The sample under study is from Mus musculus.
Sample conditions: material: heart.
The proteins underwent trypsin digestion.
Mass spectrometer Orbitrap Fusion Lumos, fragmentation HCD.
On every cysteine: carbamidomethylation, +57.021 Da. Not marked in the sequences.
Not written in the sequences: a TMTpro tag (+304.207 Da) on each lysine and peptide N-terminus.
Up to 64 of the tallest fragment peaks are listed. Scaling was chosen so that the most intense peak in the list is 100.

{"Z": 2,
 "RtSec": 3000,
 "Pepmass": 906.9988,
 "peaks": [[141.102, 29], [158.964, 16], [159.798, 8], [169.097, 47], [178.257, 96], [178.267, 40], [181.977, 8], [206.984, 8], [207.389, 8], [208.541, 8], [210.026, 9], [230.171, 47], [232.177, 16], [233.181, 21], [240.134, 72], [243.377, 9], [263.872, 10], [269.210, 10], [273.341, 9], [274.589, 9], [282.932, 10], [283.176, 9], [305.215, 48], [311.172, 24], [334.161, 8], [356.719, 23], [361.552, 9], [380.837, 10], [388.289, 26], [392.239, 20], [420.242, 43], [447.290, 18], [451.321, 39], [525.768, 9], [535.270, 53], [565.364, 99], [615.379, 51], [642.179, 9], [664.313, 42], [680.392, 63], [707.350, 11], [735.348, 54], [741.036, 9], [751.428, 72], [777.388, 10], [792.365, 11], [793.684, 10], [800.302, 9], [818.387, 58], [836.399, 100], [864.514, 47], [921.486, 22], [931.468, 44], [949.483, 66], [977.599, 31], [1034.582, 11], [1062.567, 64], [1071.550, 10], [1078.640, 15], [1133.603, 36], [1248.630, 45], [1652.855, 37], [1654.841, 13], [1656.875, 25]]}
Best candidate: DDEATILADNK
Assignment confidence: very high
Precursor mass error: +3.8 ppm | Matched intensity: 55% | From protein: Immunoglobulin J chain (Jchain, P01592) | Protein positions: 23-33 | Species: Mus musculus | Measured neutral mass: 1811.983 Da | Specificity: one end was not made by the enzyme
Annotation: y1 (451.321), y2 (565.364), y3 (680.392), y4 (751.428), y5 (864.514), y6 (977.599), y7 (1078.640), b1 (420.242), b2 (535.270), b3 (664.313), b4 (735.348), b5 (836.399), b6 (949.483), b7 (1062.567), b8 (1133.603), b9 (1248.630), b5-H2O (818.387), b6-H2O (931.468), a4 (707.350), a6 (921.486), intact tag (305.215)